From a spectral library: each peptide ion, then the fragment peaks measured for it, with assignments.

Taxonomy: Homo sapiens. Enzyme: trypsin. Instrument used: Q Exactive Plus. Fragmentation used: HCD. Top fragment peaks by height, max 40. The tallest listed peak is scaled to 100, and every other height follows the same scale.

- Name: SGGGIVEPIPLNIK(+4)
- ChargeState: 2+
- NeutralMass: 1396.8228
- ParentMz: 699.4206
m/z | 相対強度 (%) | 帰属
----- | ----- | -----
173.13 | 8 | 
183.15 | 10 | 
187.14 | 20 | 
201.12 | 10 | 
211.14 | 8 | 
213.09 | 7 | 
215.14 | 11 | 
219.15 | 10 | 
223.11 | 13 | 
237.12 | 100 | 
251.10 | 13 | 
259.10 | 51 | b4
265.12 | 23 | 
325.19 | 23 | int PLN
326.18 | 13 | 
334.14 | 13 | 
344.19 | 51 | a5
352.15 | 9 | 
372.19 | 23 | b5
378.27 | 7 | y3
406.74 | 7 | 
438.27 | 10 | int IPLN
471.26 | 7 | b6
516.25 | 7 | 
585.21 | 15 | 
588.40 | 77 | y5
670.37 | 29 | 
771.42 | 18 | 
798.54 | 51 | y7
812.48 | 15 | 
850.43 | 9 | 
853.44 | 8 | 
854.45 | 11 | 
884.50 | 8 | 
909.58 | 13 | y8-H2O
927.59 | 19 | y8
928.58 | 9 | 
1026.65 | 32 | y9
1027.67 | 14 | 
1134.59 | 20 | 
ID confidence: 99%

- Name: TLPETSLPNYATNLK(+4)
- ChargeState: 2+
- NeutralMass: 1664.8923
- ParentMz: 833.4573
m/z | 相対強度 (%) | 帰属
----- | ----- | -----
151.14 | 5 | y1
173.13 | 4 | int SL-CO
185.09 | 4 | 
187.14 | 40 | a2
199.11 | 22 | int PE-CO
201.12 | 4 | int SL
215.14 | 8 | b2
227.10 | 40 | int PE
302.12 | 6 | 
310.14 | 7 | int PET-H2O
328.15 | 23 | int PET
362.20 | 7 | 
378.26 | 3 | y3
397.17 | 11 | 
415.19 | 11 | int PETS
479.32 | 6 | y4
482.26 | 5 | 
500.27 | 14 | 
510.26 | 13 | 
528.27 | 10 | int PETSL
529.25 | 4 | 
550.35 | 6 | y5
668.32 | 4 | 
713.41 | 4 | y6
717.38 | 10 | y13-H2O++
726.39 | 17 | y13++
774.38 | 6 | 
815.43 | 7 | 
907.48 | 7 | y8-NH3
922.49 | 6 | 
923.50 | 9 | 
924.51 | 100 | y8
1037.60 | 12 | y9
1124.63 | 14 | y10
1224.67 | 4 | 
1225.67 | 26 | y11
1354.72 | 11 | y12
1355.71 | 4 | 
1451.78 | 15 | y13
1452.76 | 8 | 
ID confidence: 99%

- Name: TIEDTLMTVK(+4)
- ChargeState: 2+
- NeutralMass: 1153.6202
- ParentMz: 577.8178
m/z | 相対強度 (%) | 帰属
----- | ----- | -----
133.13 | 2 | y1-H2O
134.11 | 1 | y1-NH3
142.12 | 3 | 
143.12 | 3 | 
151.14 | 4 | y1
157.10 | 8 | 
169.13 | 6 | 
187.14 | 100 | a2
197.13 | 3 | b2-H2O
201.12 | 1 | int TV
205.10 | 7 | int MT-CO
215.14 | 15 | b2
233.10 | 2 | int MT
250.21 | 2 | y2
328.11 | 2 | int EDT-H2O
346.12 | 3 | int EDT
351.25 | 6 | y3
413.20 | 1 | 
441.20 | 3 | b4-H2O
454.23 | 2 | 
459.21 | 2 | b4
461.27 | 4 | 
482.30 | 5 | y4
514.25 | 1 | 
553.30 | 2 | 
590.25 | 1 | 
595.38 | 2 | y5
596.37 | 1 | 
655.28 | 1 | 
673.29 | 4 | 
691.30 | 1 | 
696.43 | 4 | y6
725.41 | 4 | 
772.36 | 1 | 
811.45 | 7 | y7
824.48 | 3 | 
921.53 | 5 | 
922.50 | 7 | 
939.48 | 3 | 
940.50 | 32 | y8
ID confidence: 99%

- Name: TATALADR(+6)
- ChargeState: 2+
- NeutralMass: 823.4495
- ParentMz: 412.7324
m/z | 相対強度 (%) | 帰属
----- | ----- | -----
88.11 | 8 | 
101.07 | 13 | 
104.05 | 8 | 
120.08 | 9 | 
129.10 | 13 | 
130.09 | 7 | 
136.08 | 11 | 
137.12 | 15 | 
141.10 | 6 | 
145.10 | 74 | a2
147.11 | 14 | 
155.13 | 20 | 
159.11 | 58 | 
173.09 | 26 | b2
181.14 | 15 | y1
187.11 | 35 | 
199.05 | 10 | 
207.11 | 11 | 
208.16 | 16 | 
226.16 | 57 | 
235.11 | 6 | 
258.14 | 22 | 
276.16 | 27 | 
277.12 | 8 | 
304.13 | 12 | 
325.63 | 9 | 
367.21 | 10 | y3
387.19 | 13 | 
405.20 | 13 | 
451.18 | 9 | 
480.29 | 14 | y4
551.33 | 15 | y5
552.26 | 15 | 
630.32 | 6 | 
639.30 | 39 | 
652.37 | 36 | y6
690.31 | 6 | 
708.33 | 8 | 
726.33 | 100 | 
727.38 | 7 | 
ID confidence: 99%

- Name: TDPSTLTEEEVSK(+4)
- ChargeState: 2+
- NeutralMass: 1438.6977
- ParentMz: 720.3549
m/z | 相対強度 (%) | 帰属
----- | ----- | -----
151.14 | 15 | y1
157.10 | 31 | int PS-CO
159.09 | 70 | 
167.08 | 13 | int PS-H2O
171.08 | 25 | 
185.09 | 49 | int PS
187.14 | 16 | int TL-CO
189.09 | 30 | a2
203.10 | 11 | int TE-CO
215.14 | 11 | int TL
217.08 | 34 | b2
231.10 | 30 | int TE
238.17 | 25 | y2
250.12 | 9 | 
268.13 | 40 | 
272.18 | 25 | 
286.14 | 21 | a3
300.17 | 18 | 
337.24 | 13 | y3
417.18 | 41 | 
466.28 | 10 | y4
489.18 | 11 | int TEEE
511.27 | 25 | y9-H2O++
536.26 | 12 | 
537.26 | 21 | 
594.31 | 12 | 
595.33 | 14 | y5
603.32 | 15 | y11-H2O++
604.35 | 11 | 
605.35 | 52 | 
612.32 | 100 | y11++
702.37 | 17 | 
703.33 | 14 | 
724.37 | 27 | y6
825.41 | 83 | y7
938.50 | 45 | y8
1039.55 | 64 | y9
1126.58 | 67 | y10
1136.57 | 9 | 
1223.64 | 40 | y11
ID confidence: 99%